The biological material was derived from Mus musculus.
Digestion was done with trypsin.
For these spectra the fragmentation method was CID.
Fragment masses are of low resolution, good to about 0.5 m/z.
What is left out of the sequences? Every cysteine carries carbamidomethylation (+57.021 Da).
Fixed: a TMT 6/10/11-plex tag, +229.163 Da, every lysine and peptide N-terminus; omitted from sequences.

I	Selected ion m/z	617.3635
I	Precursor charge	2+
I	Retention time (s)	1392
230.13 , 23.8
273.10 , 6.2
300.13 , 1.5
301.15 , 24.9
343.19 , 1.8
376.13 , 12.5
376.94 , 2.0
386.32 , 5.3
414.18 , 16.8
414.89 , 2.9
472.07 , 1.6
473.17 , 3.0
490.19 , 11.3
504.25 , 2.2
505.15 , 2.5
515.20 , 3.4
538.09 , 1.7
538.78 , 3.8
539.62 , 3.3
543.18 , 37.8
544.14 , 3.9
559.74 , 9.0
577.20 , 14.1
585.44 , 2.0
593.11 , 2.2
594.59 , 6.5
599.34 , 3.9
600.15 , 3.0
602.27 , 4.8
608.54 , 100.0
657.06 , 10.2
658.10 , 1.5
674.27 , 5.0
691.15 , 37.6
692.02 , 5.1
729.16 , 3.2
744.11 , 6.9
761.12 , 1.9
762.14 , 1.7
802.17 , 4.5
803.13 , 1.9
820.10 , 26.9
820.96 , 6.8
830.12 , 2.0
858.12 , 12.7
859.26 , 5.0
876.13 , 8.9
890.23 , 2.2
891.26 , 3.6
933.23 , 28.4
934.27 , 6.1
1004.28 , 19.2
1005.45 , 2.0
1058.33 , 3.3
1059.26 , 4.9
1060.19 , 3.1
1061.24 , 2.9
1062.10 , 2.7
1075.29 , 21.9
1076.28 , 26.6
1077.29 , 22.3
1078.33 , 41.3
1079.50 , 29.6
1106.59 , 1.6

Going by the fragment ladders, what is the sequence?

In neutral form, the 2+ precursor at m/z 617.3635 has a mass of 1232.712 Da.

From the C-terminus, the y series, with water plus one proton (19.018) as its origin:
y1 376.13: +357.11 = K(+229.16)
y2 490.19: +114.06 = N
y3 577.20: +87.01 = S
y4 691.15: +113.95 = N
y5 820.10: +128.95 = E
y6 933.23: +113.13 = L/I
The gap from the last y ion to the whole peptide (MH+) is 300.49, which corresponds to A with the terminal +229.16

The b ladder begins at 1.007 (a proton) and is read from the N-terminus:
b1 301.15: +300.14 = A with the terminal +229.16
b2 414.18: +113.03 = L/I
b3 543.18: +129.00 = E
b4 657.06: +113.88 = N
b5 744.11: +87.05 = S
b6 858.12: +114.01 = N
What remains between the final b ion and the whole peptide (MH+, less water)? 357.59 = K(+229.16)

The spectrum matches ALENSNK, whose calculated mass is 1232.713 Da. The mass differences alone cannot distinguish L from I.

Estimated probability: 0.99
Interpreted peaks: a1 at 273.10; b1 at 301.15; y1 at 376.13; y1 iso1 at 376.94; b2 at 414.18; y2-NH3 at 473.17; y2 at 490.19; a3 at 515.20; b3 at 543.18; b3 iso1 at 544.14; y3 at 577.20; precursor-H2O++ at 608.54; b4 at 657.06; b4 iso1 at 658.10; y4-NH3 at 674.27; y4 at 691.15; y4 iso1 at 692.02; b5 at 744.11; y5-H2O at 802.17; y5 at 820.10; y5 iso1 at 820.96; b6 at 858.12; b6 iso1 at 859.26; y6 at 933.23; y6 iso1 at 934.27